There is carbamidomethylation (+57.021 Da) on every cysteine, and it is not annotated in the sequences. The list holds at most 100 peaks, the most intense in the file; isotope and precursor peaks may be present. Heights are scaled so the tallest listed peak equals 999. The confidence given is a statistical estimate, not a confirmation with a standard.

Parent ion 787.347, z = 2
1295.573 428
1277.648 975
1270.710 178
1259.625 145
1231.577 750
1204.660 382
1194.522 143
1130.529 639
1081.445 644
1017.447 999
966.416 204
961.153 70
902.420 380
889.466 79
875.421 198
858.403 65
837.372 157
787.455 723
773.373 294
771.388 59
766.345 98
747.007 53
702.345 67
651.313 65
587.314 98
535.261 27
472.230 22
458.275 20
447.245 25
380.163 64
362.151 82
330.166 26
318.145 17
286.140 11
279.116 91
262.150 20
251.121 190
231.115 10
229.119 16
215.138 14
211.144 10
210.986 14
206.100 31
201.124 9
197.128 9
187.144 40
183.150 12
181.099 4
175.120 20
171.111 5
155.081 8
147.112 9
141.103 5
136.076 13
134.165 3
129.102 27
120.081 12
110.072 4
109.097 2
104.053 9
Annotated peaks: 104.053 (M immonium), 120.081 (F immonium), 175.120 (y1), 251.121 (a2), 262.150 (y2), 279.116 (b2), 330.166 (internal TLD), 362.151 (b3-H2O), 380.163 (b3), 458.275 (y4-CH4SO), 587.314 (y5-CH4SO), 651.313 (y5), 702.345 (y6-CH4SO), 766.345 (y6), 773.373 (y7-CH4SO), 837.372 (y7), 902.420 (y8-CH4SO), 966.416 (y8), 1017.447 (y9-CH4SO), 1081.445 (y9), 1130.529 (y10-CH4SO), 1194.522 (y10), 1231.577 (y11-CH4SO), 1295.573 (y11)
Ranking: {"MFTLDEADEM(+15.99)LSR": 0.99}
Mods: oxidation on M10 | Intensity explained: 63% | Bonds covered: 9 of 12 | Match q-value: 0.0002 | Source protein: RNA helicase (CHLRE_06g298650v5, A0A2K3DQS2) | Residues: 236-248 | Species: Chlamydomonas reinhardtii | Neutral mass: 1572.679 Da

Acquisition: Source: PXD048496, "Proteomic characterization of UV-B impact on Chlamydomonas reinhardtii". Species sampled: Chlamydomonas reinhardtii. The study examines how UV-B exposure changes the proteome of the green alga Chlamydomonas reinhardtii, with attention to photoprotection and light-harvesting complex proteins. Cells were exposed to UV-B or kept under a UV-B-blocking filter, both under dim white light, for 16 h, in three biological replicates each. Cells disrupted with glass beads; membrane-enriched pellet solubilized in SDS/Laemmli, stacked in NuPAGE gel, in-gel trypsin digestion; nanoLC-MS/MS on a C18 column with 120-min gradient, Q Exactive HF, label-free. Sample conditions: material: cells, membrane-enriched pellet; treatment: UV-B; time: 16 h; medium: High Salt Medium. Digest: trypsin. Source instrument: Q Exactive HF.